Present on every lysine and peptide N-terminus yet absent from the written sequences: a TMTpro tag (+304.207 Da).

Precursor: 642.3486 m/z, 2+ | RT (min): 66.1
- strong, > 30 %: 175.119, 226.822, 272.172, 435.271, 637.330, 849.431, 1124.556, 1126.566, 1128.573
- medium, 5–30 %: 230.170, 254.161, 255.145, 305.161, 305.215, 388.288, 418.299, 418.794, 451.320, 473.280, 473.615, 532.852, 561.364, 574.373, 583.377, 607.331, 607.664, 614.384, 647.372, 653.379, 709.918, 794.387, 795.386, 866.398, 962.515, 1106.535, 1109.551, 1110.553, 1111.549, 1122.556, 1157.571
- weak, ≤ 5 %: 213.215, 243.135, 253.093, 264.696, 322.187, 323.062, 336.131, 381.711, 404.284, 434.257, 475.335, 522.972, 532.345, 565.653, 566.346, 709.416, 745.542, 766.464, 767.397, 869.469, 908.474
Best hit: LNDSN[Deamidated]LFR, 0.99
Modifications: deamidation on N5
Chemical formula: C50[13C]7H91N13[15N]2O18
Monoisotopic mass: 1282.6842 Da
Precursor neutral mass: 1282.683 Da
Order not shown by the fragments: S4-N5
Fragment matches:
  435.271 y3
  637.330 y5
  849.431 b5
  175.119 y1
  647.372 b3
  418.299 b1
  305.215 intact tag
  962.515 b6
  305.161 y2-NH3
  866.398 y7
  532.345 b2
  322.187 y2

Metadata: The protease used was trypsin. Acquired on Orbitrap Fusion Lumos.